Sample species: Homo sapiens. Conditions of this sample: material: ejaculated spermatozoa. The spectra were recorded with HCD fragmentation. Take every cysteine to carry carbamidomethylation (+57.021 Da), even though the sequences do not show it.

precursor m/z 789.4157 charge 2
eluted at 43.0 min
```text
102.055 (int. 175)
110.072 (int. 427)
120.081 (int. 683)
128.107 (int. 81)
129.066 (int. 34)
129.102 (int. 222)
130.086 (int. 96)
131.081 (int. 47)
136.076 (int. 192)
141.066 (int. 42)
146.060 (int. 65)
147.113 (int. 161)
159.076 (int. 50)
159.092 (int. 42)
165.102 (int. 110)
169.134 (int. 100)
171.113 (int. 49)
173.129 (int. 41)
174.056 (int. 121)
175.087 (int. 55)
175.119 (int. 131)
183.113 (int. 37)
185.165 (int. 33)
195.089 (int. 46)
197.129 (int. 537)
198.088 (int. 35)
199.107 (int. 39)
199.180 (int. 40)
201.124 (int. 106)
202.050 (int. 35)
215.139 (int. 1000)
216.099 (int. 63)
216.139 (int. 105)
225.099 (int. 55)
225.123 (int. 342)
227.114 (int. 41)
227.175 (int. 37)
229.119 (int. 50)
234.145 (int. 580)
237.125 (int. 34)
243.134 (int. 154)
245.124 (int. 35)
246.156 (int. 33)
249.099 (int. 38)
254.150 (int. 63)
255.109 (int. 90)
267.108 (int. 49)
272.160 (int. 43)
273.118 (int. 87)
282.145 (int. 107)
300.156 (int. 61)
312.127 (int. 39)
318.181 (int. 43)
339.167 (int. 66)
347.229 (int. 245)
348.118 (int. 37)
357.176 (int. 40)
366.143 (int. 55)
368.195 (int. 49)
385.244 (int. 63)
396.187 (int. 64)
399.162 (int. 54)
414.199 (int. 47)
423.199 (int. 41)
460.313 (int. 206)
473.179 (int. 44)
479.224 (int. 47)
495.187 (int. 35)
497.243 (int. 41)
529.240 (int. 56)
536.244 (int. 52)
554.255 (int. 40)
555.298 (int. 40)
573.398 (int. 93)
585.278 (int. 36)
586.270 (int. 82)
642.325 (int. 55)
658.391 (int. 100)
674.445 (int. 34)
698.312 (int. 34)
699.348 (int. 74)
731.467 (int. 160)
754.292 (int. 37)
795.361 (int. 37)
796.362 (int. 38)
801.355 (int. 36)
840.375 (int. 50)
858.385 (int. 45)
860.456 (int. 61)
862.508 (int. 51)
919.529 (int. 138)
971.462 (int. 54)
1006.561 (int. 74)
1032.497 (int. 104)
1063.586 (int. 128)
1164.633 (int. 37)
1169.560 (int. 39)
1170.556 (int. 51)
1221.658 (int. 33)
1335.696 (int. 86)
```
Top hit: [Acetyl]-SLGGGTGSGMGTLLISK
Certainty: uncertain, 50%
Other candidates: [Acetyl]-SLGGGTGSGMGTLLLSK - uncertain, 50%
Measured neutral mass: 1576.817 Da
Peak annotations (top candidate): 215.139 is a2 | 234.145 is y2 | 225.123 is b2-H2O | 347.229 is y3 | 129.102 is y1-H2O | 460.313 is y4 | 102.055 is a1 | 147.113 is y1 | 731.467 is y7 | 243.134 is b2 | 919.529 is y9 | 1063.586 is y11 | 282.145 is b3-H2O | 201.124 is internal IS | 130.086 is y1-NH3 | 573.398 is y5 | 273.118 is internal GGGT | 1335.696 is y15 | 1006.561 is y10 | 339.167 is b4-H2O | 396.187 is b5-H2O | 216.099 is internal GGT | 385.244 is internal GTLL | 300.156 is b3 | 862.508 is y8 | 159.076 is internal GT | 171.113 is internal LG | 131.081 is internal GT-CO | 414.199 is b5 | 272.160 is a3 | 141.066 is internal GT-H2O | 173.129 is internal IS-CO | 554.255 is b7-H2O | 357.176 is b4 | 199.180 is internal LL-CO | 227.175 is internal LL | 183.113 is internal IS-H2O | 1164.633 is y12 | 198.088 is internal GGT-H2O | 674.445 is y6 | 698.312 is b9-H2O | 1221.658 is y13